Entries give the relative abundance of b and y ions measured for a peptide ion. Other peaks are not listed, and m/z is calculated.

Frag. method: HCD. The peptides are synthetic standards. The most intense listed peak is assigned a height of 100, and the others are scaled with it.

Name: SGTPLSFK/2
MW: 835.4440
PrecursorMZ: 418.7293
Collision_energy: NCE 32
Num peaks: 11
145.061 15 b2
147.113 19 y1
246.108 14 b3
294.181 22 y2
296.179 52 y5²⁺
346.703 3 y6²⁺
381.213 51 y3
494.297 27 y4
591.350 100 y5
692.398 6 y6
749.419 4 y7

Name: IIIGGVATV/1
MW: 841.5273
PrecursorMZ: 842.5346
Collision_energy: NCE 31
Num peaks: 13
219.134 22 y2
227.175 100 b2
290.171 15 y3
340.259 15 b3
389.239 2 y4
397.281 12 b4
446.261 3 y5
454.302 45 b5
503.282 10 y6
553.371 40 b6
616.366 23 y7
624.408 22 b7
725.456 7 b8

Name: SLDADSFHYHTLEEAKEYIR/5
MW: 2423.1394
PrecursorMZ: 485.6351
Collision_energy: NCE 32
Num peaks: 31
175.119 37 y1
201.123 42 b2
288.203 14 y2
316.150 3 b3
354.706 12 y5²⁺
390.224 31 y6²⁺
451.266 45 y3
454.745 9 y7²⁺
463.577 6 y11³⁺
517.932 3 y12³⁺
519.267 17 y8²⁺
563.618 37 y13³⁺
575.809 11 y9²⁺
580.309 100 y4
612.641 9 y14³⁺
626.333 23 y10²⁺
641.651 35 y15³⁺
679.994 54 y16³⁺
694.862 32 y11²⁺
703.673 9 y17³⁺
708.404 32 y5
742.015 9 y18³⁺
776.394 38 y12²⁺
779.441 29 y6
844.923 15 y13²⁺
908.484 26 y7
1019.487 3 y16²⁺
1037.526 23 y8
1150.610 11 y9
1251.658 8 y10
1388.717 3 y11